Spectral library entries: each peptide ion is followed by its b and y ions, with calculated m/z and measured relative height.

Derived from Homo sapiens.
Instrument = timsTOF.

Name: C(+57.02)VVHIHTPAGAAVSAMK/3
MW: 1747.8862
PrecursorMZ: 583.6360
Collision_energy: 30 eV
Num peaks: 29
278.153 38 y2
349.190 41 y3
373.692 100 b6²⁺
424.216 55 b7²⁺
436.222 62 y4
451.742 65 y10²⁺
472.742 49 b8²⁺
496.234 51 b4
502.266 42 y11²⁺
508.261 94 b9²⁺
535.291 39 y5
536.771 58 b10²⁺
570.795 41 y12²⁺
572.290 60 b11²⁺
606.328 43 y6
607.809 70 b12²⁺
609.318 91 b5
657.343 56 b13²⁺
677.365 28 y7
695.867 44 y14²⁺
700.859 51 b14²⁺
734.387 41 y8
745.401 50 y15²⁺
746.377 59 b6
805.424 57 y9
847.424 100 b7
902.476 86 y10
1003.524 36 y11
1140.583 31 y12

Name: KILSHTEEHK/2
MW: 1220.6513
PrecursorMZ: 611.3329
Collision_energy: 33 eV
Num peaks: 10
284.172 54 y2
542.257 100 y4
579.361 54 b5
643.305 87 y5
680.409 90 b6
867.396 67 y7
938.494 83 b8
980.480 62 y8
1075.553 28 b9
1093.564 31 y9

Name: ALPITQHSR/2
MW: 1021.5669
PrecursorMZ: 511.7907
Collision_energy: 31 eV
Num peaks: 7
282.181 38 b3
399.210 6 y3
527.268 27 y4
628.316 89 y5
741.400 68 y6
838.453 100 y7
848.462 42 b8

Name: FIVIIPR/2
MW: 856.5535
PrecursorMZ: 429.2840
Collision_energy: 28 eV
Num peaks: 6
261.160 21 b2
272.172 12 y2
385.256 19 y3
498.340 45 y4
597.408 100 y5
710.492 15 y6

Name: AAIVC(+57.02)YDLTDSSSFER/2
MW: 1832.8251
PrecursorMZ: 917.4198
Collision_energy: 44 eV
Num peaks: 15
256.166 100 b3
304.162 51 y2
515.265 38 b5
538.262 65 y4
625.294 36 y5
678.328 29 b6
712.326 70 y6
793.355 74 b7
827.353 47 y7
928.401 34 y8
1041.485 24 y9
1156.512 48 y10
1319.575 58 y11
1479.606 98 y12
1578.674 42 y13

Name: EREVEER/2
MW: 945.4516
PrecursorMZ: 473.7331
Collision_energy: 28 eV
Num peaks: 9
286.151 37 b2
304.162 64 y2
415.194 37 b3
433.204 47 y3
514.262 68 b4
532.273 16 y4
643.305 100 b5
661.315 43 y5
772.347 49 b6

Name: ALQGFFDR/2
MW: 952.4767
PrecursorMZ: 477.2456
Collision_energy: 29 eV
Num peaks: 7
290.146 24 y2
313.187 91 b3
437.214 97 y3
584.283 71 y4
641.304 100 y5
769.363 76 y6
882.447 60 y7

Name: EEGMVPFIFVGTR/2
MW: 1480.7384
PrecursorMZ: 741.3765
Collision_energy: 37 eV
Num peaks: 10
259.092 59 b2
316.114 39 b3
333.188 47 y3
432.257 54 y4
447.154 66 b4
546.223 44 b5
579.325 77 y5
839.477 36 y7
936.530 100 y8
1035.599 24 y9